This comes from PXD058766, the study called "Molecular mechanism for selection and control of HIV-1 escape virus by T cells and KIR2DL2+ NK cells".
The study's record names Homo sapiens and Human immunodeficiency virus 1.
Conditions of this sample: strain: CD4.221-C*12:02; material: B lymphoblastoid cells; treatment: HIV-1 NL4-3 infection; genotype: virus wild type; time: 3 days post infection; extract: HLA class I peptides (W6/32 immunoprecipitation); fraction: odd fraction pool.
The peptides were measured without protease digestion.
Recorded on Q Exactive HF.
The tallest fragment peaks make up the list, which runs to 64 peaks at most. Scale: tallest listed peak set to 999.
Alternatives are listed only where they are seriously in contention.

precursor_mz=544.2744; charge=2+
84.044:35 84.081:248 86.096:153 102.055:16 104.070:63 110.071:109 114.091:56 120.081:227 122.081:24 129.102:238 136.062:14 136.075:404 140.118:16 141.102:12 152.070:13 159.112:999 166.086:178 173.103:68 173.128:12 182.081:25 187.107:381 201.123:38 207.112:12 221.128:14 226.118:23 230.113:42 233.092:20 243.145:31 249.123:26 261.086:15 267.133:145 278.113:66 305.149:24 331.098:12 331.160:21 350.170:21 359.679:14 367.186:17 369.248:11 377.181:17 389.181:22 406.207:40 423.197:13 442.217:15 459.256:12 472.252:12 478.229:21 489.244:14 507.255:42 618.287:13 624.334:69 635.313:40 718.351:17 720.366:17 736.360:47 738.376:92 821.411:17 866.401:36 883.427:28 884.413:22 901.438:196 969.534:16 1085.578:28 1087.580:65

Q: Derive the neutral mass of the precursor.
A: 1086.534 Da = 2 × (m/z − 1.00728).

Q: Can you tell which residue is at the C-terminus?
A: Phenylalanine [F].

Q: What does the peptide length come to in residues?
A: 9 residues long.

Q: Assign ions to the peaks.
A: 159.112: a2, 136.075: Y immonium, 187.107: b2, 84.081: K-NH3 immonium, 120.081: F immonium, 901.438: y7, 166.086: y1, 267.133: y2, 738.376: y6, 624.334: y5, 278.113: int YN, 507.255: int YNKT, 230.113: int TQ, 406.207: int YNK, 84.044: Q-NH3 immonium, 243.145: int NK, 883.427: y7-H2O, 249.123: y2-H2O, 884.413: y7-NH3, 350.170: b3, 478.229: y4-H2O, 331.160: int TQT, 821.411: b7, 377.181: y3-H2O, 720.366: y6-H2O, 442.217: y7-H2O(2+), 459.256: int KTQT, 472.252: int NKTQ

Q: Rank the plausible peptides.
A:
  SVYNKTQTF - 0.99

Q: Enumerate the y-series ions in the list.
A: y1, y2, y5, y6 and y7.